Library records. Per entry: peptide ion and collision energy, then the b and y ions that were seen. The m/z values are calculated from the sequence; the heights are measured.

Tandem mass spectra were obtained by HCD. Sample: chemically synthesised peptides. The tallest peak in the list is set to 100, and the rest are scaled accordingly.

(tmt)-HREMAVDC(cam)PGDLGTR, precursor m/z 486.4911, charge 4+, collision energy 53
175.119/83 y1+
184.118/3 b1++
218.129/1 b3+++
261.809/2 b4+++
262.169/20 b2++
276.167/10 y2+
326.690/65 b3++
333.188/69 y3+
367.229/23 b1+
392.210/48 b4++
427.729/52 b5++
446.272/100 y4+
477.263/14 b6++
523.330/3 b2+
534.777/59 b7++
561.299/18 y5+
618.321/21 y6+
652.373/4 b3+
715.373/7 y7+
783.413/6 b4+
854.450/10 b5+
953.519/1 b6+
1068.546/3 b7+

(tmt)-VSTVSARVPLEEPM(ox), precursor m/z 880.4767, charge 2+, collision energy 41
166.053/40 y1+
263.106/86 y2+
329.239/100 b1+
416.271/38 b2+
465.782/72 b7++
515.316/11 b8++
517.318/40 b3+
563.843/8 b9++
616.387/46 b4+
620.385/18 b10++
684.906/69 b11++
703.419/29 b5+
749.427/36 b12++
774.456/20 b6+
797.954/6 b13++
930.557/9 b7+
1029.625/3 b8+
1239.762/2 b10+
1497.847/2 b12+

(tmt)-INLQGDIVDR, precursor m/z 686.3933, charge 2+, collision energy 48
175.119/100 y1+
290.146/9 y2+
343.254/28 b1+
389.214/6 y3+
457.297/50 b2+
502.298/35 y4+
570.381/15 b3+
617.325/2 y5+
674.347/4 y6+
698.440/5 b4+
755.461/2 b5+
802.405/2 y7+
870.488/23 b6+
915.489/2 y8+
1029.532/3 y9+

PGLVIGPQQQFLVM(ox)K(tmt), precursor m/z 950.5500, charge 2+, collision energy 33
155.081/31 b2+
268.166/100 b3+
367.234/100 b4+
376.276/24 y1+
480.318/19 b5+
523.311/22 y2+
537.340/8 b6+
622.380/18 y3+
682.384/10 y9++
710.895/8 y10++
735.464/15 y4+
762.451/3 b8+
767.437/4 y11++
816.971/1 y12++
882.532/13 y5+
890.509/2 b9+
1010.591/8 y6+
1018.568/2 b10+
1138.649/6 y7+
1266.708/1 y8+
1278.720/1 b12+
1363.760/10 y9+
1420.782/18 y10+
1533.866/5 y11+

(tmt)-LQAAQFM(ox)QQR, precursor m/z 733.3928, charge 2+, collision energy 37
175.119/49 y1+
303.178/12 y2+
343.254/75 b1+
431.236/18 y3+
471.313/65 b2+
498.240/1 y8++
542.350/54 b3+
613.387/66 b4+
741.446/100 b5+
888.514/43 b6+
924.436/3 y7+
995.473/4 y8+
1035.549/4 b7+
1123.531/5 y9+
1163.608/2 b8+
1291.667/2 b9+

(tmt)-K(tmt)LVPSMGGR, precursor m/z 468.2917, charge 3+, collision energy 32
175.119/37 y1+
289.162/3 y3+
294.218/21 b1++
302.647/8 y6++
350.760/67 b2++
400.294/95 b3++
492.336/17 b5++
507.234/6 y5+
557.857/9 b6++
586.367/10 b7++
604.287/100 y6+
614.878/13 b8++
700.512/4 b2+
703.356/9 y7+
799.581/6 b3+
816.440/9 y8+

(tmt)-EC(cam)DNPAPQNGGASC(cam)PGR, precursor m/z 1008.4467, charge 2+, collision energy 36
329.193/27 y3+
359.213/21 b1+
519.243/6 b2+
550.749/5 y11++
576.256/9 y5+
634.270/100 b3+
748.313/45 b4+
761.336/8 y8+
845.366/18 b5+
916.403/50 b6+
1100.490/68 y11+
1268.580/59 y13+
1382.623/67 y14+
1657.681/8 y16+
1841.774/7 b16+